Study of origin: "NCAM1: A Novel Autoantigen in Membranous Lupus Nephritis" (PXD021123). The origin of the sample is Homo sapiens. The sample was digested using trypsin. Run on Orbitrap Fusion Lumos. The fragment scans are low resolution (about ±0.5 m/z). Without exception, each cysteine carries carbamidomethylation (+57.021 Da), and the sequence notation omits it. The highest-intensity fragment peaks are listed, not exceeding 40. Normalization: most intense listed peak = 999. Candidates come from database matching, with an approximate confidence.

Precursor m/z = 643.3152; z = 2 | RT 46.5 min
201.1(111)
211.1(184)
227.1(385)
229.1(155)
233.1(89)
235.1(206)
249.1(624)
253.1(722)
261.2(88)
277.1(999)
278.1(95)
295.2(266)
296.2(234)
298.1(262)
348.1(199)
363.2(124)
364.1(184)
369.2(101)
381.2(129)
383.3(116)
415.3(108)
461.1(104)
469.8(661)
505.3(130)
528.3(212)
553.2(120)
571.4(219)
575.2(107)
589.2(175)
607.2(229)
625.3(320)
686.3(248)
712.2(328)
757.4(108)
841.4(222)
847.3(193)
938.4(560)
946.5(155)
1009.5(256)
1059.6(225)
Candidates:
- [Acetyl]-M[Oxidation]SADAAAGAPLPR: 35%
Observed mass: 1284.616 Da
Peak labels: 553.2 is y5; 938.4 is y10; 469.8 is y10^2; 1009.5 is y11; 505.3 is y11^2; 277.1 is b2; 348.1 is b3; 249.1 is a2